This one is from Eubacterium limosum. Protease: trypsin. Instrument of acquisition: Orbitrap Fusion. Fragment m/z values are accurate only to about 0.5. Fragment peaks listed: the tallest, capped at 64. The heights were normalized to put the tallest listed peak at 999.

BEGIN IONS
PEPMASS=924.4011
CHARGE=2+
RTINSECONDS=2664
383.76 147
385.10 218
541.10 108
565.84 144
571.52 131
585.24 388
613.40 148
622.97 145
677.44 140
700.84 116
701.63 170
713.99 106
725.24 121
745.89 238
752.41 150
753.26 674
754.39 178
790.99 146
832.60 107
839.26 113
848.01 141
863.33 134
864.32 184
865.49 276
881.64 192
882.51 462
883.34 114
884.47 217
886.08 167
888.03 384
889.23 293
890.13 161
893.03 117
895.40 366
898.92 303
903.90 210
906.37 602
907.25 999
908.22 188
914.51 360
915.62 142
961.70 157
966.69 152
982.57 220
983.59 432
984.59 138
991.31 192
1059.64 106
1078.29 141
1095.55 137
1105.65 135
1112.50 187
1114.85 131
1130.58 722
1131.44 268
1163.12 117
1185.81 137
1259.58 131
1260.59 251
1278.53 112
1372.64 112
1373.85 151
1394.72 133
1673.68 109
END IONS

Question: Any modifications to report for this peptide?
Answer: Negative.

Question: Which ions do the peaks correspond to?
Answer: y6 = 753.26; y7 = 882.51; y8 = 983.59; y9 = 1130.58; y9++ = 565.84; y10 = 1259.58; y11 = 1372.64; b8 = 865.49; b10 = 1095.55; b15 = 1673.68; b13-NH3 = 1394.72; y6 M+1 = 754.39; y7 M+1 = 883.34; y8 M+1 = 984.59; y9 M+1 = 1131.44

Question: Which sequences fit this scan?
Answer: GMGTELEFTEGMQFDR (firm, 99%)

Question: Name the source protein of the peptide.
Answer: Chaperonin GroEL (groEL, A0AAC9W3R0), residues 180 to 195 (other genes whose proteins hold it: 1).

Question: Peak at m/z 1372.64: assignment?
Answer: For m/z 1372.64, the assignment is y11: the last 11 residues (LEFTEGMQFDR), charge 1+.